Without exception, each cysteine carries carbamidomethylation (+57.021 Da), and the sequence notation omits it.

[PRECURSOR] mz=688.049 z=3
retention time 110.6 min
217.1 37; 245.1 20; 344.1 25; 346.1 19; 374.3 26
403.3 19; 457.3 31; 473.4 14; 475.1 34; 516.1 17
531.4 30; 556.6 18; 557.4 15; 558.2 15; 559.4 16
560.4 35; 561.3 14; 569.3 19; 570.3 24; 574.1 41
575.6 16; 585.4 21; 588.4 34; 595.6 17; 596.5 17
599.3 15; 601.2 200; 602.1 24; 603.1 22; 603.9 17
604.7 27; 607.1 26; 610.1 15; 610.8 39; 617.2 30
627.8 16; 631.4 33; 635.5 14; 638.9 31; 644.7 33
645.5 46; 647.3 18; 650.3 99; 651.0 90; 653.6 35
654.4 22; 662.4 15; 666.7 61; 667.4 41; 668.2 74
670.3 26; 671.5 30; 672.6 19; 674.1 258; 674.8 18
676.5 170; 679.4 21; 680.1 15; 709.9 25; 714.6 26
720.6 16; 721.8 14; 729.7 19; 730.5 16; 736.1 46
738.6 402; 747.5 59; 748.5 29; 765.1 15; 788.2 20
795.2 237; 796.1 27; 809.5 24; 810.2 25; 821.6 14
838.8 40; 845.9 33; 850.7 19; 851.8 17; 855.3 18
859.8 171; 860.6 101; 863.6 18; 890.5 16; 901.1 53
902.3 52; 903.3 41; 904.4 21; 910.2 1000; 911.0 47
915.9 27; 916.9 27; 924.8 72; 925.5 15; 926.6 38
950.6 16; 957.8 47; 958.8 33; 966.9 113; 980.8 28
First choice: unknown
Neutral mass: 2061.125 Da

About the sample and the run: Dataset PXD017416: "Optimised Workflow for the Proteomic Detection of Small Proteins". Derived from Bacillus subtilis subsp. subtilis str. 168. Sample details: strain: 168 trp+; material: cells; extract: Lys-C digest; method: LTQ Orbitrap Elite, CID. The fragments were produced by CID. The fragment scans are low resolution (about ±0.5 m/z).